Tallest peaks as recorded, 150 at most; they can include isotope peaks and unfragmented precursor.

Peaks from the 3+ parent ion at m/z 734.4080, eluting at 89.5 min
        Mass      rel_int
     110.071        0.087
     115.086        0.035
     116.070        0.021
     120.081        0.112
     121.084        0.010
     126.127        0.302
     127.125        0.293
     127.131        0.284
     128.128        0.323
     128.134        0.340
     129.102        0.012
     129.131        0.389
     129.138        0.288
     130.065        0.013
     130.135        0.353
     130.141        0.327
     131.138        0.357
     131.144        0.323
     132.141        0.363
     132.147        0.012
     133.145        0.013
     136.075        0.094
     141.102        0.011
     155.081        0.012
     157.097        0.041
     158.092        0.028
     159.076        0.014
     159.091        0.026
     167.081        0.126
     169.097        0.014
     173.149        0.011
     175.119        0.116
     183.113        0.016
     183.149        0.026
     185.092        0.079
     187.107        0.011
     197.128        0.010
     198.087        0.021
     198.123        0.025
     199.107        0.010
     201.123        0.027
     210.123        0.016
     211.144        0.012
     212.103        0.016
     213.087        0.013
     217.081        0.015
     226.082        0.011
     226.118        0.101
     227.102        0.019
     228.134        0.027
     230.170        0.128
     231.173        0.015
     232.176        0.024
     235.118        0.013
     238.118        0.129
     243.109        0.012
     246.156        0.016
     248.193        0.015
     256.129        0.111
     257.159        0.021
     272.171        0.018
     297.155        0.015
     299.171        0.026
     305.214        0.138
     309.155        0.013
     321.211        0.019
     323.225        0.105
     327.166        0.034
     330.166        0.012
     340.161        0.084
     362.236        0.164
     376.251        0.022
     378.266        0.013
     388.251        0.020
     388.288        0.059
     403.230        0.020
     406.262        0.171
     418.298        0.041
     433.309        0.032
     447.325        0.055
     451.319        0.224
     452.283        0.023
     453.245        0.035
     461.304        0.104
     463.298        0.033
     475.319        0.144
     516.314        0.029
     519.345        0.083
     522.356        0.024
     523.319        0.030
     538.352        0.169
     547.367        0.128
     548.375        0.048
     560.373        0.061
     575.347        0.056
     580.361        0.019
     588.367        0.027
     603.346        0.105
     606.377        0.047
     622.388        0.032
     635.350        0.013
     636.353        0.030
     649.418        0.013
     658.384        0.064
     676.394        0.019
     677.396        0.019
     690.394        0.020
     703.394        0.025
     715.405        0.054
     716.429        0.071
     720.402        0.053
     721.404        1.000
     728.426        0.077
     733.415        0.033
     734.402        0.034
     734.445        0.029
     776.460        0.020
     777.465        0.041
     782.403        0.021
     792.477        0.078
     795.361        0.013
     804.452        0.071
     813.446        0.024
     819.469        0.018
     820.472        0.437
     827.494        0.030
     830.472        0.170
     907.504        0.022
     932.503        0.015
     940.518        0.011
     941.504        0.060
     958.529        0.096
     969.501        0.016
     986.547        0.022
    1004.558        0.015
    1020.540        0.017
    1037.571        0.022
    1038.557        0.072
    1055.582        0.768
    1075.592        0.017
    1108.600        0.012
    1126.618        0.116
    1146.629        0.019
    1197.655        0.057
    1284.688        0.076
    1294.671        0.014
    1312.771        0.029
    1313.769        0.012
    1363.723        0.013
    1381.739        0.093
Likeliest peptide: [TMTpro]-TLSDVPSAAPQNLSLEVR (99%)
PTMs: a TMTpro tag on the N-terminus
Theoretical neutral mass: 2200.2024 Da
Matched intensity: 74%
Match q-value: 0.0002
Taxon: Mus musculus
Neutral mass: 2200.202 Da
Stretches of unproven order: E16-V17
Assigned peaks: 175.12: y1; 403.23: y3; 516.31: y4; 603.35: y5; 716.43: y6; 830.47: y7; 958.53: y8; 1055.58: y9; 1126.62: y10; 1197.66: y11; 1284.69: y12; 1381.74: y13; 406.26: b1; 519.35: b2; 606.38: b3; 721.40: b4; 820.47: b5; 1004.56: b7; 1075.59: b8; 1146.63: b9; 158.09: y1-NH3; 257.16: y2-NH3; 813.45: y7-NH3; 940.52: y8-H2O; 941.50: y8-NH3; 1037.57: y9-H2O; 1038.56: y9-NH3; 1108.60: y10-H2O; 1363.72: y13-H2O; 588.37: b3-H2O; 703.39: b4-H2O; 986.55: b7-H2O; 378.27: a1; 792.48: a5; 734.40: precursor 3+; 141.10: AP-CO internal; 157.10: PS-CO internal; 159.08: SA internal; 167.08: PS-H2O internal; 169.10: AP internal; 183.11: LS-H2O internal; 185.09: PS internal; 197.13: VP internal; 198.12: PQ-CO internal; 201.12: LS internal; 226.12: PQ internal; 228.13: NL internal; 238.12: PSA-H2O internal; 243.11: QN internal; 256.13: PSA internal; 297.16: APQ internal; 327.17: PSAA internal; 330.17: SLE internal; 340.16: PQN internal; 453.25: PQNL internal; 305.21: intact tag; 126.13: reporter ion; 127.13: reporter ion; 127.13: reporter ion; 128.13: reporter ion; 128.13: reporter ion; 129.13: reporter ion; 129.14: reporter ion; 130.14: reporter ion; 130.14: reporter ion; 131.14: reporter ion; 131.14: reporter ion; 132.14: reporter ion; 132.15: reporter ion; 133.15: reporter ion

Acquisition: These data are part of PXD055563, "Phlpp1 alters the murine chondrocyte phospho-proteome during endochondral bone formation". This sample is of Mus musculus origin. Recorded for this sample: material: chondrocytes; extract: total protein (unenriched); fraction: 01. Protein cleavage by trypsin. Instrument of acquisition: Orbitrap Fusion Lumos.